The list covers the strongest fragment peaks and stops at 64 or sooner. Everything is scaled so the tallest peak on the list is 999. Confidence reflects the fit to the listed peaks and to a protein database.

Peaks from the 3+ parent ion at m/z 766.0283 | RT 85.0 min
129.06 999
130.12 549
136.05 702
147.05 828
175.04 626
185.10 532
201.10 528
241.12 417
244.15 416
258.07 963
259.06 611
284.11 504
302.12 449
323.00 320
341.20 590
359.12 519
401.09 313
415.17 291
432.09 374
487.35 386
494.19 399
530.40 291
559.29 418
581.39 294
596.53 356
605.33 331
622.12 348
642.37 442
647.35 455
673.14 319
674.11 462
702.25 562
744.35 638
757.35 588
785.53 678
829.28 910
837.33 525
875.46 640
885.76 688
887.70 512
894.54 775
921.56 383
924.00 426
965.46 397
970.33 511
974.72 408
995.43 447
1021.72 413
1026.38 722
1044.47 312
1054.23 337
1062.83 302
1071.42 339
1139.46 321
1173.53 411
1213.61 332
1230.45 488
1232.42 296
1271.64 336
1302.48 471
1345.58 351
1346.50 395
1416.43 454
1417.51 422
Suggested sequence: SSTTMSTLAADGEFLHELEEK (prob. 99%)
Elemental formula: C97H154N24O38S
Precursor mass error: +2.4 ppm
Intensity explained: 20%
Backbone bonds with an ion: 8 of 20
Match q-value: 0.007
Protein: Nuclear pore complex protein Nup155 (nup155.L, Q7ZWL0)
Organism: Xenopus laevis
Observed mass: 2295.063 Da
Stretches of unproven order: T3-L8, F14-H16, E17-K21
Identified fragments:
- 129.06: y1-H2O
- 147.05: y1 or a2
- 744.35: y13++
- 175.04: b2
- 1230.45: y10
- 647.35: y5
- 1416.43: y12
- 1417.51: y12 isotope
- 1173.53: y9
- 1345.58: y11
- 673.14: y11++
- 1044.47: y8

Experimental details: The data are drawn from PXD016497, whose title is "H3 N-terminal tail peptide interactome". The sample derives from Xenopus laevis. Sample conditions: material: egg extract; extract: biotinylated H3.3 N-terminal tail peptide pull-down, streptavidin beads. The digest was prepared with trypsin. Acquisition details: instrument Orbitrap Fusion, fragmentation HCD. MS2 resolution: low (0.5 m/z tolerance).